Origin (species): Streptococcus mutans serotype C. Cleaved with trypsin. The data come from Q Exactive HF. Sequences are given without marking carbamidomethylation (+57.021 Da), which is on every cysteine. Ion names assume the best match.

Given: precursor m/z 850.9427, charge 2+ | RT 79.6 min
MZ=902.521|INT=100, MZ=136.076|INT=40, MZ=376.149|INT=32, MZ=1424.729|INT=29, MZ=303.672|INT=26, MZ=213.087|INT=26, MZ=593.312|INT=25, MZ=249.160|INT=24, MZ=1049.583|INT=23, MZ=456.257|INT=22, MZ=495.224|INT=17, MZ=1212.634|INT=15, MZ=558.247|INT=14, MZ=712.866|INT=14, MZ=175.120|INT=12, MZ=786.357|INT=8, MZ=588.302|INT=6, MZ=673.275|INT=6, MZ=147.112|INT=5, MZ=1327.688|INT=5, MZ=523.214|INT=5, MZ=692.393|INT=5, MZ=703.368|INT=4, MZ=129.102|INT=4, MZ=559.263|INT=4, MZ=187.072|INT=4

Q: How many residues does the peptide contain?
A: Length: 14 residues.

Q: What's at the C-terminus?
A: Arginine, R.

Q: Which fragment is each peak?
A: imm Y at 136.076, y1 at 175.120, internal-PD at 213.087, a2 at 249.160, internal-PDY at 376.149, y4 at 456.257, y5 at 593.312, y6 at 692.393, y12++ at 712.866, y8 at 902.521, y9 at 1049.583, y10 at 1212.634, y11 at 1327.688, y12 at 1424.729

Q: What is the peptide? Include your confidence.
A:
1. YLPDYFPLVHPSPR, confident, 99%

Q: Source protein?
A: Uracil-DNA glycosylase family protein (IGS65_002125, A0AAX1K3S6), residues 152 to 165.